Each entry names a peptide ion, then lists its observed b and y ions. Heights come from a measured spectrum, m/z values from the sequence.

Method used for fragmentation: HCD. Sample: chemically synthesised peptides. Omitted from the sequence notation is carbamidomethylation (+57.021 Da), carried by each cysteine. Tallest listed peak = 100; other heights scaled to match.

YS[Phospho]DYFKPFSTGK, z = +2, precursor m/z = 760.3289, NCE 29
147.11 (9) <y1>
204.13 (15) <y2>
305.18 (8) <y3>
392.21 (13) <y4>
456.25 (4) <y8^2+>
537.78 (20) <y9^2+>
539.28 (4) <y5>
595.30 (8) <y10^2+>
636.34 (100) <y6>
764.43 (30) <y7>
911.50 (27) <y8>
1074.56 (15) <y9>

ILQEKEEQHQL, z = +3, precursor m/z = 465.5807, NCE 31
132.10 (48) <y1>
227.18 (39) <b2>
260.16 (34) <y2>
397.22 (59) <y3>
456.23 (20) <y7^2+>
520.75 (39) <y8^2+>
525.28 (14) <y4>
584.78 (57) <y9^2+>
632.32 (11) <b10^2+>
641.33 (100) <y10^2+>
654.32 (20) <y5>
783.36 (50) <y6>
911.46 (50) <y7>
1040.50 (39) <y8>

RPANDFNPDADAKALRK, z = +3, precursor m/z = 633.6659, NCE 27
147.11 (8) <y1>
254.16 (5) <b2>
277.64 (3) <b5^2+>
303.21 (4) <y2>
308.22 (12) <y5^2+>
325.20 (4) <b3>
343.74 (60) <y6^2+>
351.17 (6) <b6^2+>
401.25 (14) <y7^2+>
408.19 (21) <b7^2+>
416.30 (12) <y3>
436.77 (74) <y8^2+>
439.24 (5) <b4>
456.72 (3) <b8^2+>
487.34 (54) <y4>
494.28 (3) <y9^2+>
514.23 (14) <b9^2+>
542.81 (91) <y10^2+>
549.75 (5) <b10^2+>
554.27 (54) <b5>
599.83 (9) <y11^2+>
607.27 (15) <b11^2+>
615.43 (35) <y5>
642.78 (8) <b12^2+>
673.36 (19) <y12^2+>
686.47 (23) <y6>
701.34 (40) <b6>
742.35 (5) <b14^2+>
801.49 (27) <y7>
815.38 (100) <b7>
871.94 (12) <y16^2+>
876.94 (5) <b16^2+>
987.56 (11) <y9>
1027.46 (32) <b9>
1084.61 (27) <y10>
1098.50 (6) <b10>
1198.65 (3) <y11>
1213.52 (21) <b11>
1284.56 (8) <b12>

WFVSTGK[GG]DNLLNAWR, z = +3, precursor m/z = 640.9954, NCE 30
175.12 (24) <y1>
334.15 (67) <b2>
361.20 (25) <y2>
432.24 (29) <y3>
433.22 (14) <b3>
518.25 (3) <b8^2+>
520.26 (3) <b4>
546.28 (100) <y4>
622.33 (5) <y9^2+>
650.84 (13) <y10^2+>
659.36 (93) <y5>
688.35 (6) <b11^2+>
701.37 (21) <y11^2+>
744.88 (38) <y12^2+>
745.38 (27) <b12^2+>
772.45 (23) <y6>
794.42 (50) <y13^2+>
867.95 (9) <y14^2+>
886.49 (22) <y7>
1001.52 (31) <y8>
1300.68 (6) <y10>

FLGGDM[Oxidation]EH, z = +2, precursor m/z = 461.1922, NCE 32
156.08 (46) <y1>
261.16 (14) <b2>
285.12 (14) <y2>
302.61 (1) <y5^2+>
387.66 (3) <y7^2+>
432.15 (10) <y3>
547.18 (5) <y4>
604.20 (10) <y5>
661.22 (100) <y6>
774.31 (15) <y7>

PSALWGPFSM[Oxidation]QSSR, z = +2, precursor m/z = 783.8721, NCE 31
175.12 (4) <y1>
185.09 (17) <b2>
256.13 (91) <b3>
262.15 (3) <y2>
349.18 (5) <y3>
369.21 (55) <b4>
477.24 (5) <y4>
478.22 (9) <y8^2+>
506.73 (3) <y9^2+>
555.29 (18) <b5>
599.77 (7) <y10^2+>
612.31 (13) <b6>
624.28 (4) <y5>
656.31 (1) <y11^2+>
711.31 (7) <y6>
858.38 (4) <y7>
955.43 (46) <y8>
1012.45 (100) <y9>
1198.53 (60) <y10>
1311.61 (10) <y11>
1382.65 (5) <y12>
1469.68 (4) <y13>

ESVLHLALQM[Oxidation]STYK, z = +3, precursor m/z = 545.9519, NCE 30
147.11 (30) <y1>
217.08 (8) <b2>
310.18 (40) <y2>
323.15 (8) <y5^2+>
387.18 (8) <y6^2+>
411.22 (20) <y3>
443.72 (12) <y7^2+>
498.26 (65) <y4>
566.29 (2) <b5>
604.31 (27) <y10^2+>
645.29 (100) <y5>
660.85 (15) <y11^2+>
710.39 (18) <y12^2+>
750.41 (12) <b7>
753.90 (18) <y13^2+>
773.35 (62) <y6>
863.50 (8) <b8>
886.43 (27) <y7>
957.47 (25) <y8>
1070.56 (15) <y9>

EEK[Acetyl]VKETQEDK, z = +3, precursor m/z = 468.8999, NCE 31
147.11 (52) <y1>
259.09 (2) <b2>
260.12 (2) <y4^2+>
262.14 (74) <y2>
310.65 (6) <y5^2+>
391.18 (33) <y3>
429.20 (5) <b3>
439.22 (100) <y7^2+>
488.75 (51) <y8^2+>
519.24 (26) <y4>
528.27 (1) <b4>
573.80 (85) <y9^2+>
620.29 (62) <y5>
638.33 (19) <y10^2+>
749.33 (69) <y6>
877.43 (27) <y7>
886.45 (2) <b7>
976.49 (5) <y8>

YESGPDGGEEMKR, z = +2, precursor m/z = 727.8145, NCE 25
175.12 (7) <y1>
293.11 (24) <b2>
303.21 (3) <y2>
380.15 (7) <b3>
434.25 (3) <y3>
509.73 (14) <y9^2+>
538.25 (25) <y10^2+>
581.76 (100) <y11^2+>
646.28 (18) <y12^2+>
649.25 (10) <b6>
692.34 (2) <y5>
749.36 (5) <y6>
806.38 (26) <y7>
1018.46 (19) <y9>
1075.48 (12) <y10>
1162.52 (31) <y11>
1280.51 (2) <b12>